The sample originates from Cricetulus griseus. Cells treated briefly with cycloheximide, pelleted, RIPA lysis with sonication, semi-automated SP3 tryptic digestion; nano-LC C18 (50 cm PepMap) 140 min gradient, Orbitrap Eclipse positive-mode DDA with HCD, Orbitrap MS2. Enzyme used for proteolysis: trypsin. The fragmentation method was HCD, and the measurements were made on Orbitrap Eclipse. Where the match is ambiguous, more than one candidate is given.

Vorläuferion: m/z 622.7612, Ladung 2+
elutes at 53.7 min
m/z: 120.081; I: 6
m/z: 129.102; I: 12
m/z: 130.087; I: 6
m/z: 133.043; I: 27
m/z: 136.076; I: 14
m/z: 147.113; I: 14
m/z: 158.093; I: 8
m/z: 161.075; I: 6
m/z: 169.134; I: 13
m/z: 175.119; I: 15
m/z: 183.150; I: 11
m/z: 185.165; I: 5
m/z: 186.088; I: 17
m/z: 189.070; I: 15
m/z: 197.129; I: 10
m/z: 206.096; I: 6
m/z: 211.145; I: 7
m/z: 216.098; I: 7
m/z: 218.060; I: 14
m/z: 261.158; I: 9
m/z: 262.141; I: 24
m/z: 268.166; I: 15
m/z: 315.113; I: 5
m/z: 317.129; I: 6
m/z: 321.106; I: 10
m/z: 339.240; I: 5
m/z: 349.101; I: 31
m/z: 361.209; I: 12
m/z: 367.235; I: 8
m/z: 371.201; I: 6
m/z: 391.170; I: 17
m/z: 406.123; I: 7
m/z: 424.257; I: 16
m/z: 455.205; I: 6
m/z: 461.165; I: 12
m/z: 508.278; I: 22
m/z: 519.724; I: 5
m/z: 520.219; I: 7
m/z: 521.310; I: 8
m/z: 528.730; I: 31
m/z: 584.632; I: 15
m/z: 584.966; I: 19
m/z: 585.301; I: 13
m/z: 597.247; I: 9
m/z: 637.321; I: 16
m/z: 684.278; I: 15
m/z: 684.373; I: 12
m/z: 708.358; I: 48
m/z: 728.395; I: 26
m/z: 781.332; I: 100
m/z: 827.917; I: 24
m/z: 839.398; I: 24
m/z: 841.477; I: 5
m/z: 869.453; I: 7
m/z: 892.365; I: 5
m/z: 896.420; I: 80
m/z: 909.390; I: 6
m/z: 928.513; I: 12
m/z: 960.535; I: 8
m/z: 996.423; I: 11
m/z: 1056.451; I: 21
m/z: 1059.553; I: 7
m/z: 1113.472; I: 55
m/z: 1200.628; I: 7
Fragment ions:
120.081,imm(F)
129.102,y1-H2O
130.087,y1-NH3
133.043,imm(C(cam))
147.113,y1
161.075,a2
189.070,b2
218.060,internal GC(cam)
262.141,y2
321.106,a3
349.101,b3
361.209,y3
406.123,b4
508.278,y4
519.724,y9-H2O^2
520.219,y9-NH3^2
528.730,y9^2
637.321,y5
708.358,y6
839.398,y7
896.420,y8
1056.451,y9
1113.472,y10
First choice: MGC(cam)GMAEFVDK, confident
Mods: carbamidomethylation on C3; Formula: C51H81N13O17S3; Theoretical neutral mass: 1243.5036 Da; Mass error: +3.4 ppm; Cleavages seen: 10 of 10; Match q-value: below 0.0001; Order not fixed by the main ion series: none